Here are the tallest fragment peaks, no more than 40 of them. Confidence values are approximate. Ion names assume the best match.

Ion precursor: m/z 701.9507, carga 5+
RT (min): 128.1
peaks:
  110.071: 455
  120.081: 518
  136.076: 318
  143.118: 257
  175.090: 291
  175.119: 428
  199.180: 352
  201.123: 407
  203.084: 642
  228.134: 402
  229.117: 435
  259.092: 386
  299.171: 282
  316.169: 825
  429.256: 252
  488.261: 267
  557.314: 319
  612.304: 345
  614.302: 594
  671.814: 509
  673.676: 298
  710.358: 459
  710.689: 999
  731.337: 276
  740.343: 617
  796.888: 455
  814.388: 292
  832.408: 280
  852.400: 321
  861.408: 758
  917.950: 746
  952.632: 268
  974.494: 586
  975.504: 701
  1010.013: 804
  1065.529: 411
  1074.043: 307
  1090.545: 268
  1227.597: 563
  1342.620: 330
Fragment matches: 110.07 immonium H | 175.09 a2 | 175.12 y1 | 201.12 internal VE-CO | 203.08 b2 | 228.13 internal VQ | 229.12 internal VE | 259.09 internal EE | 299.17 internal AVQ | 316.17 b3 | 429.26 b4 | 488.26 y8(2+) | 557.31 b5 | 612.30 y15(3+) | 614.30 y10(2+) | 671.81 y11(2+) | 673.68 y17(3+) | 731.34 y12-H2O(2+) | 740.34 y12(2+) | 796.89 y13(2+) | 814.39 b8-H2O | 832.41 b8 | 852.40 y14-H2O(2+) | 861.41 y14(2+) | 917.95 y15(2+) | 974.49 y16(2+) | 975.50 y8 | 1010.01 y17(2+) | 1065.53 y18-NH3(2+) | 1074.04 y18(2+) | 1090.55 y9 | 1227.60 y10 | 1342.62 y11
Hits:
1) MALIQMGSVEEAVQALIELHN(+0.98)HDLGENHHLR (very high, 98%)
Theoretical neutral mass: 3504.7242 Da
Cleavages seen: 17 of 30
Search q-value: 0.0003
Protein: Polypyrimidine tract-binding protein 1 (Ptbp1, P17225)
Organism: Mus musculus

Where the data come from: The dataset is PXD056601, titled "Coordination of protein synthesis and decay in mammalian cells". The origin of the sample is Mus musculus. Digestion enzyme: trypsin. Data were collected with HCD fragmentation on Orbitrap Exploris 480.